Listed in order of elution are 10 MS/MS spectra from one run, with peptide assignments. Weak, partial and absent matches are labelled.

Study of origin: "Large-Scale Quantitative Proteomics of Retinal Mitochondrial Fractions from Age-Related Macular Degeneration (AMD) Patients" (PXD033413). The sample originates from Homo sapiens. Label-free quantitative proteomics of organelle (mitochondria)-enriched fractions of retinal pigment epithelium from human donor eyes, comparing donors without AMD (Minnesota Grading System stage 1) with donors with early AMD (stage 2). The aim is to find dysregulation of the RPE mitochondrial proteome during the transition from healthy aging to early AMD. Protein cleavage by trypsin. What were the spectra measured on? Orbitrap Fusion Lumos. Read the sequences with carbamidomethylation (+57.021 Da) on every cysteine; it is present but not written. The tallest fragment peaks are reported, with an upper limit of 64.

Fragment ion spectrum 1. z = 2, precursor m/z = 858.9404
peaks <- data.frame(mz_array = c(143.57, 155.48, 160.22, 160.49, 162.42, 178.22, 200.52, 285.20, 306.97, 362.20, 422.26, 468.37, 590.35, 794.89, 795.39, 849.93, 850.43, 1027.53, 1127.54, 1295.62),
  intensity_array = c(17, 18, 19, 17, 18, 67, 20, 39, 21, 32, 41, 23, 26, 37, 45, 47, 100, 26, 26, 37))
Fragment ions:
850.43 → parent-NH3^2+
849.93 → parent-H2O^2+
422.26 → b3
285.20 → b2
794.89 → y16^2+
1295.62 → y14
362.20 → y4
1027.53 → b10
1127.54 → y12
590.35 → b5
Candidate sequences:
1) KRHPAGPPGEAQEGSAK (fairly confident)
Modified residues: none
Mass error: -2.4 ppm
Taxon: Homo sapiens

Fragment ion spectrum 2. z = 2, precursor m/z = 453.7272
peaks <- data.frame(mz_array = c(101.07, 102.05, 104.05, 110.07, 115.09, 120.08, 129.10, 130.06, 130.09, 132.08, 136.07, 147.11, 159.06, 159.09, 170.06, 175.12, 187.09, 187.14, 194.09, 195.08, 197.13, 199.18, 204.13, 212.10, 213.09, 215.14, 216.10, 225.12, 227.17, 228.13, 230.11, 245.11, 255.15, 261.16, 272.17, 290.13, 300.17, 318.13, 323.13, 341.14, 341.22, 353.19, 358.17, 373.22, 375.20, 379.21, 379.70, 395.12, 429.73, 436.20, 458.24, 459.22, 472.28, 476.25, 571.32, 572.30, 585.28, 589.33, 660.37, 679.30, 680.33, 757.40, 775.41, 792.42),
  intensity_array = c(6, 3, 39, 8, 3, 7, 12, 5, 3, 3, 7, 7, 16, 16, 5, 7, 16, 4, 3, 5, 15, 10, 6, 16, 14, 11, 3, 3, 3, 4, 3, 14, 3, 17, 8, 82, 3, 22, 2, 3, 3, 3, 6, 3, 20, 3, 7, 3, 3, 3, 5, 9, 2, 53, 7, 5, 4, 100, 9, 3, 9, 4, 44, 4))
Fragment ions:
589.33 → y6
290.13 → a2
476.25 → y5
775.41 → y7
104.05 → imm M
318.13 → b2
375.20 → y4
261.16 → y3
159.09 → imm W
197.13 → internal IT-H2O
129.10 → y1-H2O
215.14 → internal IT
459.22 → y5-NH3
272.17 → internal WI-CO
147.11 → y1
571.32 → y6-H2O
379.70 → y7-NH3^2+
204.13 → y2
358.17 → y4-NH3
458.24 → y5-H2O
572.30 → y6-NH3
757.40 → y7-H2O
187.14 → internal IT-CO
216.10 → internal TN
230.11 → y5-NH3^2+
130.09 → y1-NH3
300.17 → internal WI
Candidate sequences:
1) MWITNGGK (confident)
Modified residues: none
Mass error: -3.4 ppm
Taxon: Homo sapiens

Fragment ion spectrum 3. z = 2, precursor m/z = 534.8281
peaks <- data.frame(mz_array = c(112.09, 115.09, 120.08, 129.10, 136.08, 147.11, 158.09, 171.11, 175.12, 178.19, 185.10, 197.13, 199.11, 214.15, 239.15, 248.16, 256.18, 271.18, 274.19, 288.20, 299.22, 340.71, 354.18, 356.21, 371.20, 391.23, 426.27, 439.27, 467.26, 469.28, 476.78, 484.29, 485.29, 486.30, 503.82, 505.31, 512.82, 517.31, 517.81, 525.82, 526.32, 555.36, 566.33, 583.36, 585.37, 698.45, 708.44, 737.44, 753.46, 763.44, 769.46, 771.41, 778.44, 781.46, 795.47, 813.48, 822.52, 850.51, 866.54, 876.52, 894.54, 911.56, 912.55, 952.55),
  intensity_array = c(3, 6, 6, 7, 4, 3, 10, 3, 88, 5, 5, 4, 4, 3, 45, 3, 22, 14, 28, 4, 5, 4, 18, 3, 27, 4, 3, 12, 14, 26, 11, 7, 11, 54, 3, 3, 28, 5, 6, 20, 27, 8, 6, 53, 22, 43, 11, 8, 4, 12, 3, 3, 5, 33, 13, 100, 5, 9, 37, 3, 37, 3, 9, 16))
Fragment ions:
813.48 → y7
175.12 → y1
486.30 → y4
583.36 → b5
239.15 → b2-NH3
698.45 → y6
894.54 → b8
866.54 → a8
781.46 → b7
371.20 → b3
526.32 → parent-NH3^2+
469.28 → y4-NH3
585.37 → y5
256.18 → b2
525.82 → parent-H2O^2+
354.18 → b3-NH3
952.55 → y8-NH3
467.26 → b4-NH3
271.18 → y2-NH3
795.47 → y7-H2O
763.44 → b7-H2O
476.78 → y8-NH3^2+
485.29 → y8^2+
158.09 → y1-NH3
555.36 → a5
484.29 → b4
566.33 → b5-NH3
197.13 → internal VP
288.20 → y2
753.46 → a7
199.11 → internal PT
391.23 → b7^2+
340.71 → b6^2+
112.09 → imm R-NH3
171.11 → internal PT-CO
876.52 → b8-H2O
Candidate sequences:
1) VRDIVPTLR (confident)
Modified residues: none
Mass error: -3.3 ppm
Taxon: Homo sapiens

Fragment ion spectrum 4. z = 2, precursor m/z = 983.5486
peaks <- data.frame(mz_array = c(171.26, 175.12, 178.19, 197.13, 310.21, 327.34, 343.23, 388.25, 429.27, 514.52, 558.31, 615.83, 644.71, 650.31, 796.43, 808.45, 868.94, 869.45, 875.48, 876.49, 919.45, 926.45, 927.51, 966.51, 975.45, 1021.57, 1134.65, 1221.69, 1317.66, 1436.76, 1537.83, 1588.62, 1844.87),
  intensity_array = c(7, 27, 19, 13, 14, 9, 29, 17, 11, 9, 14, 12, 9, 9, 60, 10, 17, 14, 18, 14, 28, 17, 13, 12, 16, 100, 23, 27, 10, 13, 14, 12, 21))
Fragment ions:
1021.57 → y10
796.43 → y8
1221.69 → y12
1134.65 → y11
388.25 → y4
876.49 → y17^2+
310.21 → b3-H2O
1537.83 → y15
927.51 → b9-H2O
197.13 → b2-H2O
429.27 → b4
Candidate sequences:
1) LTLTTSQSLPKPSSHGLAK (fairly confident)
Modified residues: none
Mass error: -3.5 ppm
Taxon: Homo sapiens

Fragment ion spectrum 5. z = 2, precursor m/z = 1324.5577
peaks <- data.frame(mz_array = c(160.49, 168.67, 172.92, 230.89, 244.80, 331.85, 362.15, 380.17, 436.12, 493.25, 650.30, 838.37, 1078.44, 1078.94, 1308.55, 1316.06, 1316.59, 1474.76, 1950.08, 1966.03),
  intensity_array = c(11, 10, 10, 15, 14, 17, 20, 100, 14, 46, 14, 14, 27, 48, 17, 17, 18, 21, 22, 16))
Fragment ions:
380.17 → b3
1078.94 → b19^2+
493.25 → b4
1078.44 → y19^2+
362.15 → b3-H2O
1316.06 → parent-NH3^2+
838.37 → y8
650.30 → y6
Candidate sequences:
1) NQHIPQYCGSCWAHASTSAMADR (tentative)

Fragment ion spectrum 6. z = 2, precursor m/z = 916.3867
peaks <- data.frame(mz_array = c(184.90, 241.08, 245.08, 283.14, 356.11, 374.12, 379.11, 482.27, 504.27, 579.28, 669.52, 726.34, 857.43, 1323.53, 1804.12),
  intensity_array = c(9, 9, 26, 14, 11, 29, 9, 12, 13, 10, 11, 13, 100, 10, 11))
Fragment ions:
857.43 → y8
374.12 → b3
245.08 → internal ED
283.14 → internal PGQ
504.27 → y4
482.27 → internal PGQAK
356.11 → b3-H2O
241.08 → b2-H2O
Candidate sequences:
1) EEDEEEDVPGQAKDEL (tentative)

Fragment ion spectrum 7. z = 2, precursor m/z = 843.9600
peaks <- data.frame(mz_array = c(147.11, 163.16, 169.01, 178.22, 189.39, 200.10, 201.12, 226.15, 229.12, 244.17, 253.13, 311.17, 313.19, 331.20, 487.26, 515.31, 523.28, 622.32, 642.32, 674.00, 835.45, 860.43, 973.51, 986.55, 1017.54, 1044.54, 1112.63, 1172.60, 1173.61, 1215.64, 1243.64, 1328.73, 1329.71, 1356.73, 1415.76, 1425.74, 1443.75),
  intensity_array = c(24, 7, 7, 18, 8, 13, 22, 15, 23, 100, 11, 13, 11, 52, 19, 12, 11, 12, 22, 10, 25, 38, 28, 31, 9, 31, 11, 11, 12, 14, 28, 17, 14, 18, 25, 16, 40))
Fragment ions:
244.17 → y2
331.20 → y3
1443.75 → b13
860.43 → b7
1044.54 → b9
973.51 → b8
1243.64 → b11
1415.76 → a13
835.45 → parent-NH3^2+
147.11 → y1
229.12 → internal LD
642.32 → b5
201.12 → internal LS
487.26 → b8^2+
1356.73 → b12
1328.73 → a12
1425.74 → b13-H2O
226.15 → y2-H2O
1215.64 → a11
200.10 → internal AQ
1173.61 → b10 M+1
622.32 → b11^2+
515.31 → y5
1172.60 → b10
313.19 → y3-H2O
Candidate sequences:
1) RQELDAFLAQALSPK (confident)
Modified residues: none
Mass error: -2.7 ppm
Taxon: Homo sapiens

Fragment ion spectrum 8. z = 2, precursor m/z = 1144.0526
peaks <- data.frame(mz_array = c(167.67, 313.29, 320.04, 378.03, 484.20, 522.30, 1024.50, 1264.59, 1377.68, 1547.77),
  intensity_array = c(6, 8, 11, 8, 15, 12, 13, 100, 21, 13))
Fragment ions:
1264.59 → y10
1377.68 → y11
484.20 → b4
1547.77 → y13
522.30 → y4
Candidate sequences:
1) [Gln->pyro-Glu]-QEKDQQGIIPQLCEDLFSR (fairly confident)
Modified residues: cyclisation to pyroglutamate on the N-terminus
Mass error: -1.9 ppm
Taxon: Homo sapiens

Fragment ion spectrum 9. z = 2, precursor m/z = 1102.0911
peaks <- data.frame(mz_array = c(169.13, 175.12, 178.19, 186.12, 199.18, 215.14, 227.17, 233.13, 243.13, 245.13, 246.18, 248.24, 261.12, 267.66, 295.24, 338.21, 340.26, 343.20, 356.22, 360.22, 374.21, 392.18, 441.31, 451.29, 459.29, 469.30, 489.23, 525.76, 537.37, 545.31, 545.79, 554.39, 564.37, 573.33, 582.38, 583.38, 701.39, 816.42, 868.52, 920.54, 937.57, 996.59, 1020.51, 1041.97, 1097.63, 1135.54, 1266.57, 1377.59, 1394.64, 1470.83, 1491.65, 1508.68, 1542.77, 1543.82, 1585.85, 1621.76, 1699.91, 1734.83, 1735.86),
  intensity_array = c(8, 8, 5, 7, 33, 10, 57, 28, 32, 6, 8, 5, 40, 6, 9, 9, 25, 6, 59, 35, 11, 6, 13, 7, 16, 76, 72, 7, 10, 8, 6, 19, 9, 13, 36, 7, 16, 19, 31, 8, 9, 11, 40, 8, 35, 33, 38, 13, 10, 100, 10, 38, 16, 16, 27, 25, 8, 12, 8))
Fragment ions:
1470.83 → y12
1097.63 → y9
868.52 → y7
1585.85 → y13
996.59 → y8
545.31 → y4
175.12 → y1
245.13 → b2
Candidate sequences:
1) LMPYLDPYITQPIIQIER (fairly confident)
Modified residues: none
Mass error: -3.7 ppm
Taxon: Homo sapiens

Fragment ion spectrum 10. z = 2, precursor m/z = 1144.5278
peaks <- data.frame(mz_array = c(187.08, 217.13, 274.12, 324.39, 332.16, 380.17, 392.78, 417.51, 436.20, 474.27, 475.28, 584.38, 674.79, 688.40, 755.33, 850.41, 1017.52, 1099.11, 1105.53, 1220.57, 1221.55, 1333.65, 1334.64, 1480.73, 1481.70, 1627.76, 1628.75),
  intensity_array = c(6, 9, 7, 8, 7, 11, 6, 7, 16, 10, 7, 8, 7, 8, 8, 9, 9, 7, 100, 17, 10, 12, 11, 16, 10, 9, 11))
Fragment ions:
1105.53 → y10
1220.57 → y11
436.20 → y3
1480.73 → y13
1333.65 → y12
1628.75 → y14 M+1
850.41 → y7
1627.76 → y14
Candidate sequences:
1) EAPFSEFFLDPGTSVLDTCR (fairly confident)
Modified residues: only the fixed ones
Mass error: -2.5 ppm
Taxon: Homo sapiens